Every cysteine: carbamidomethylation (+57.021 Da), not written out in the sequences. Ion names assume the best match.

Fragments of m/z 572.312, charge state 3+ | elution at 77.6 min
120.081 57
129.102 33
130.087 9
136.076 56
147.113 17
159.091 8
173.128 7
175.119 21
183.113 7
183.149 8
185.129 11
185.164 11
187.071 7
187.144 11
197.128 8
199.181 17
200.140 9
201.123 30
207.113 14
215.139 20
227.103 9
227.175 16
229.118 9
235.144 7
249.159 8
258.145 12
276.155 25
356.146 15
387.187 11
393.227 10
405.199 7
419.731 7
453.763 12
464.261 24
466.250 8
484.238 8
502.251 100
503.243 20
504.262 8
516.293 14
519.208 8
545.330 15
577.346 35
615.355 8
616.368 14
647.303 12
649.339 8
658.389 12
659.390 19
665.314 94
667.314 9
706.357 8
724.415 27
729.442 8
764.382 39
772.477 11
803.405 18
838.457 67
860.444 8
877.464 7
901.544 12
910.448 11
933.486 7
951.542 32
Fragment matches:
147.11	y1
276.16	y2
405.20	y3
502.25	y4
665.31	y5
764.38	y6
877.46	y7
393.23	b4
464.26	b5
577.35	b6
724.42	b7
838.46	b8
419.73	b8++
951.54	b9
129.10	y1-H2O
130.09	y1-NH3
258.15	y2-H2O
387.19	y3-H2O
484.24	y4-H2O
647.30	y5-H2O
860.44	y7-NH3
185.13	int. AL
227.10	int. PE
356.15	int. PEE
519.21	int. YPEE
120.08	F immonium
136.08	Y immonium
Proposed sequence: AALHALFNLVYPEEK
Match probability: 99%
Mods: none; Molecular formula: C81H123N19O22; Monoisotopic mass: 1713.9090 Da; Matched intensity: 63%; Cleavages seen: 11 of 14; Neutral mass: 1713.914 Da

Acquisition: Material from Nasonia vitripennis was analysed. Proteomic profiling of heads, legs and testes of Nasonia vitripennis males across four successive pupal stages (white, red-eyed white, bicolor, black nymph), with a focus on testis differentiation. Each tissue and stage was sampled as three independent pools of 64 wasps. Enzyme: trypsin. The instrument was Q Exactive HF.